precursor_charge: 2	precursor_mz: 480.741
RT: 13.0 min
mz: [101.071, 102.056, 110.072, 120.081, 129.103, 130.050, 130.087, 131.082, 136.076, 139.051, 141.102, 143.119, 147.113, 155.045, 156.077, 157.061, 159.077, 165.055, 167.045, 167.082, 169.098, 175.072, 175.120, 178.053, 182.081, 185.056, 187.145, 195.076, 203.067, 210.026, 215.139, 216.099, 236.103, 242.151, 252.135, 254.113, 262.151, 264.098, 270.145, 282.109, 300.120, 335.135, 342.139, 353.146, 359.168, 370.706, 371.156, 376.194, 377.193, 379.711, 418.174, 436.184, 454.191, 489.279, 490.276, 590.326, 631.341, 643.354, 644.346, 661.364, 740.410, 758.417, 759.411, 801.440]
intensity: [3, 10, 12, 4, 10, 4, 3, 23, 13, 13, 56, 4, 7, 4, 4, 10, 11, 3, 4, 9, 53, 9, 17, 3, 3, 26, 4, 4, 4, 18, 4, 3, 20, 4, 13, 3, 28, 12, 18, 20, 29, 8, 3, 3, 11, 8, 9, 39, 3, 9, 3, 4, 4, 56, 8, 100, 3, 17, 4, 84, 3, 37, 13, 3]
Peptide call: [+27.9949]-SSPATADKR (0.40); alternatively S[+27.9949]SPATADKR (0.25); alternatively SS[+27.9949]PATADKR (0.25)
Positional isomers that this scan does not fully resolve.
Observed mass: 959.467 Da
Peak assignments (best match):
141.102 → internal PA-CO
169.098 → internal PA
175.072 → a2
175.120 → y1
185.056 → b2-H2O
203.067 → b2
252.135 → internal PAT-H2O
270.145 → internal PAT
282.109 → b3-H2O
300.120 → b3
353.146 → b4-H2O
370.706 → y7-H2O++
371.156 → b4
379.711 → y7++
454.191 → b5-H2O
489.279 → y4
590.326 → y5
643.354 → y6-H2O
661.364 → y6
740.410 → y7-H2O
758.417 → y7

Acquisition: The sample was taken from Homo sapiens. The sample: strain: HEK293T; material: cell lysate; genotype: transient expression of GFP-TLNRD1; treatment: GFP-TLNRD1 bait; medium: DMEM with 10% fetal bovine serum; extract: GFP-Trap pulldown. Digestion of the proteins employed trypsin. Peptides were fragmented with HCD and the spectra were recorded on Orbitrap Fusion Lumos.